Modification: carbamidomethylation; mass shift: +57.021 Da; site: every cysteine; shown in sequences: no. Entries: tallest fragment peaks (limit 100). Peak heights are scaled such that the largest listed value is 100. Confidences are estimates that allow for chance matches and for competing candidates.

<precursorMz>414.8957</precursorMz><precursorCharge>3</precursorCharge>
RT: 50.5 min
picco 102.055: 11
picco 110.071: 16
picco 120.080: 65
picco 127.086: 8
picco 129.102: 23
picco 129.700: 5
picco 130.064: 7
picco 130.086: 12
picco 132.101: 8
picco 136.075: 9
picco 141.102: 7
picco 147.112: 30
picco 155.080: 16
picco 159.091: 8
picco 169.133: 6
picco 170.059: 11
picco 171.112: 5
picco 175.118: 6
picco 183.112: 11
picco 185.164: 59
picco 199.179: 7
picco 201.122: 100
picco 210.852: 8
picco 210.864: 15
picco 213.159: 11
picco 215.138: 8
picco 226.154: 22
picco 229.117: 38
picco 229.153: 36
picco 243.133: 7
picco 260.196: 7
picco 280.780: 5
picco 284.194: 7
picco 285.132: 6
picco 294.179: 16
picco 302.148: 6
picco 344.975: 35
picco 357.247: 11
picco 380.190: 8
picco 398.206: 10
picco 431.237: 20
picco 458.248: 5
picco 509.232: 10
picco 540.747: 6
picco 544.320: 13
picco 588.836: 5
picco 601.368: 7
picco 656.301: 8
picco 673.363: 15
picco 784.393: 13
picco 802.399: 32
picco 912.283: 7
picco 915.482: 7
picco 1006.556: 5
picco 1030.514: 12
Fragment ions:
- y1 +K, 147.11
- y2 +F, 294.18
- y3 +H, 431.24
- y4 +L, 544.32
- y5 +E, 673.36
- y6 +E, 802.40
- y7 +L, 915.48
- y7^2, 458.25
- y8 +D, 1030.51
- b2 +VI, 213.16
- y1-H2O, 129.10
- y1-NH3, 130.09
- y6-H2O, 784.39
- a2, 185.16
- internal-ELH, 380.19
- internal-EELH, 509.23
- Imm-E, 102.06
- Imm-H, 110.07
- Imm-F, 120.08
Possible sequences:
- VIDLEELHFK (prob. 99%)
Precursor error: -0.3 ppm | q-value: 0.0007 | Observed mass: 1241.665 Da | Order not shown by the fragments: V1-I2

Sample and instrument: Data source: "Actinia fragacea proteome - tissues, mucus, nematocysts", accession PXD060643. This one is from Actinia fragacea. Conditions of this sample: extract: SDT buffer protein extract, trypsin digest. Protease: trypsin. Acquired on Q Exactive HF.